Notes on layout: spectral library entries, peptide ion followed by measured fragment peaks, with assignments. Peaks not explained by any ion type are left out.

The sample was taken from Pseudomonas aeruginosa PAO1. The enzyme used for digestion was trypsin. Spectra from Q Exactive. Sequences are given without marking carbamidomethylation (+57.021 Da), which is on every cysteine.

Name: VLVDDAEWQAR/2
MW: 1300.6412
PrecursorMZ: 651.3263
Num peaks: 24
158.092 6 y(1)-NH3
159.091 2 Imm-W
175.119 11 y(1)
185.164 100 a(2)
187.108 5 int(VD-CO)
213.159 84 b(2)
215.103 6 int(VD)
231.060 2 int(DD)
246.156 7 y(2)
302.098 5 int(DDA)
312.228 2 b(3)
328.186 2 int(LVD)
330.129 6 int(VDD)
374.214 9 y(3)
401.167 5 int(VDDA)
431.139 4 int(DDAE)
543.264 2 y(4)-NH3
560.292 31 y(4)
689.332 20 y(5)
760.370 42 y(6)
875.396 41 y(7)
973.406 3 y(8)-NH3
990.424 89 y(8)
1089.492 88 y(9)
Estimated probability: 99%

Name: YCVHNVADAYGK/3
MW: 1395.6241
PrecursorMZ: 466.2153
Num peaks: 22
186.123 32 y(2)-H2O
204.134 100 y(2)
237.135 32 int(VH)
252.109 25 int(HN)
258.106 23 int(ADA)
280.618 14 b(4) 2+
324.101 24 b(2)
337.638 32 b(5) 2+
351.177 32 int(VHN)
367.197 51 y(3)
397.164 26 int(CVH)
438.233 62 y(4)
487.738 29 y(9) 2+
511.210 27 int(CVHN)
553.262 43 y(5)
560.227 20 b(4)
617.288 20 y(11) 2+
624.297 47 y(6)
674.269 28 b(5)
723.364 14 y(7)
837.406 31 y(8)
974.465 12 y(9)
Estimated probability: 99%

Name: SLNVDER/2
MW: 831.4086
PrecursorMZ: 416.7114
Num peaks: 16
157.109 1 y(1)-H2O
158.092 6 y(1)-NH3
173.128 100 a(2)
175.119 35 y(1)
186.123 6 int(NV-CO)
201.123 13 b(2)
214.119 2 int(NV)
286.150 3 y(2)-H2O
287.135 2 y(2)-NH3
304.161 57 y(2)
315.167 2 b(3)
402.159 3 y(3)-NH3
419.187 12 y(3)
518.256 7 y(4)
615.272 15 y(5)-NH3
632.298 56 y(5)
Estimated probability: 99%

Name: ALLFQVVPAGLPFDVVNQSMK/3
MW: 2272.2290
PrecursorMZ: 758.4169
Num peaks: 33
157.133 18 a(2)
169.097 15 int(PA)
185.128 36 b(2)
217.133 69 int(PF-CO)
226.118 53 int(PAG)
243.108 10 int(NQ)
245.128 23 int(PF)
276.133 26 int(FQ)
298.212 32 b(3)
339.201 29 int(PAGL)
360.154 74 int(PFD)
365.184 21 y(3)
375.202 17 int(FQV)
389.217 17 int(LFQ)
445.280 11 b(4)
459.223 25 int(PFDV)
476.215 10 y(4)-NH3
488.288 10 int(LFQV)
493.244 14 y(4)
558.291 11 int(PFDVV)
573.335 11 b(5)
582.788 51 y(10) 2+
590.262 9 y(5)-NH3
607.286 49 y(5)
672.410 38 b(6)
706.353 60 y(6)
771.473 26 b(7)
805.421 34 y(7)
920.448 76 y(8)
996.589 14 b(10)
1067.515 50 y(9)
1164.568 100 y(10)
1502.764 12 y(14)
Estimated probability: 99%